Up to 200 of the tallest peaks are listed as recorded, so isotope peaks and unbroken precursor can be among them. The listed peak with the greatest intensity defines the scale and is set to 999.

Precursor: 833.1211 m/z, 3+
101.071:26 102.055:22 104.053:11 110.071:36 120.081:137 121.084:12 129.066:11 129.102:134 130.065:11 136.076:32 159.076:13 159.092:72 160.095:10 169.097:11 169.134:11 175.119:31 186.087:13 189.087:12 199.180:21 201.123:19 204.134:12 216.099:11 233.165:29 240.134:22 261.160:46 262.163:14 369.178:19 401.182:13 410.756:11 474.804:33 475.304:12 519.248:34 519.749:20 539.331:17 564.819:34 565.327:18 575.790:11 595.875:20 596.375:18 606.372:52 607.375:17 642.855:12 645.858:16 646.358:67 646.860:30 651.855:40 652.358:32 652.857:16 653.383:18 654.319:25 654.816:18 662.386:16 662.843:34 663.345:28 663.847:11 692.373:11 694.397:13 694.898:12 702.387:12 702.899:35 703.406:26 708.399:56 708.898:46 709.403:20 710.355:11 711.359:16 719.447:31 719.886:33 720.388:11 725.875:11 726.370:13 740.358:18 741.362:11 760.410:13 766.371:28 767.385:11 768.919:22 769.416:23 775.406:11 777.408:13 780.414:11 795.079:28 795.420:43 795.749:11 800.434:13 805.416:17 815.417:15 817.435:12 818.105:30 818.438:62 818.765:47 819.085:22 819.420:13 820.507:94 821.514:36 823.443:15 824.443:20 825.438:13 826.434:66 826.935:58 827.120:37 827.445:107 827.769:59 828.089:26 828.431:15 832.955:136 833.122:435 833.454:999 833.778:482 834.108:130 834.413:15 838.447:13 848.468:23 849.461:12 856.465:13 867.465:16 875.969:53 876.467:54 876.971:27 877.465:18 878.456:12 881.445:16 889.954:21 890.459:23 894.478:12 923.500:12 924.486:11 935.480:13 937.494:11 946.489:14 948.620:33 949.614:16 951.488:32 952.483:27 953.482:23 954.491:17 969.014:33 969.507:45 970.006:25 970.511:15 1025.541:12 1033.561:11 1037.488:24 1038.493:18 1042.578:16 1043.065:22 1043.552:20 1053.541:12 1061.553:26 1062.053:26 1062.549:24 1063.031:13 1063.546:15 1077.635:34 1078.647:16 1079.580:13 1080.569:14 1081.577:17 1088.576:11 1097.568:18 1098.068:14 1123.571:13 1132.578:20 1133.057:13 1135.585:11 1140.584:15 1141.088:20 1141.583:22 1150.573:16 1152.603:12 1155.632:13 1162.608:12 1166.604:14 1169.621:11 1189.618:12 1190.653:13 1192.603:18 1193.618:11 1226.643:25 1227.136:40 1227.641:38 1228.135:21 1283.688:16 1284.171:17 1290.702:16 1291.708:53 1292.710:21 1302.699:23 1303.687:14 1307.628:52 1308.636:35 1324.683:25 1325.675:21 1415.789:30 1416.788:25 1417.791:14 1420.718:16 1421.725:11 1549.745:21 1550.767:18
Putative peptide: TSSLFRGVSQEDIEKTLGKVFR, 0.90
Calculated monoisotopic mass: 2496.3336 Da; Backbone bonds with an ion: 13 of 21; Species: Akkermansia muciniphila; Precursor neutral mass: 2496.341 Da; Residues whose order the peaks leave open: T1-S2, S3-R6, G7-V8, Q10-E11, G18-V20
Labelled peaks:
| m/z | ion |
|---|---|
| 833.454 | precursor³⁺ iso1 |
| 833.122 | precursor³⁺ |
| 120.081 | immonium F |
| 827.445 | precursor-NH3³⁺ |
| 820.507 | y7 |
| 606.372 | y5 |
| 1307.628 | b12 |
| 827.120 | precursor-H2O³⁺ |
| 821.514 | y7 iso1 |
| 1308.636 | b12 iso1 |
| 1077.635 | y9 |
| 474.804 | y8²⁺ |
| 948.620 | y8 |
| 719.447 | y6 |
| 175.119 | y1 |
| 766.371 | b14-H2O²⁺ |
| 101.071 | immonium Q |
| 654.319 | b12²⁺ |
| 890.459 | b16²⁺ iso1 |
| 848.468 | b8 |
| 102.055 | immonium E |
| 1549.745 | b14 |
| 889.954 | b16²⁺ |
| 595.875 | y10²⁺ |
| 654.816 | b12²⁺ iso1 |
| 596.375 | y10²⁺ iso1 |
| 1192.603 | b11 |
| 653.383 | y11²⁺ |
| 539.331 | y9²⁺ |
| 607.375 | y5 iso1 |
| 1078.647 | y9 iso1 |
| 881.445 | b16-NH3²⁺ |
| 1420.718 | b13 |
| 946.489 | b17²⁺ |
| 935.480 | b9 |
| 1079.580 | b20-H2O²⁺ |
| 189.087 | b2 |
| 121.084 | immonium F iso1 |
| 475.304 | y8²⁺ iso1 |
| 894.478 | y16-H2O²⁺ |
| 692.373 | b6 |
| 1421.725 | b13 iso1 |
| 1088.576 | b20²⁺ |
| 937.494 | b17-H2O²⁺ |
| 410.756 | y7²⁺ |

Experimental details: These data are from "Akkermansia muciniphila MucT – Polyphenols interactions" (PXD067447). Species of origin: Akkermansia muciniphila ATCC BAA-835. Recorded for this sample: strain: MucT (ATCC BAA-835); material: cells; medium: basal medium; treatment: vehicle control; time: 12 h. Proteolysis was carried out with trypsin. Instrument: Orbitrap Exploris 480; fragmentation: HCD.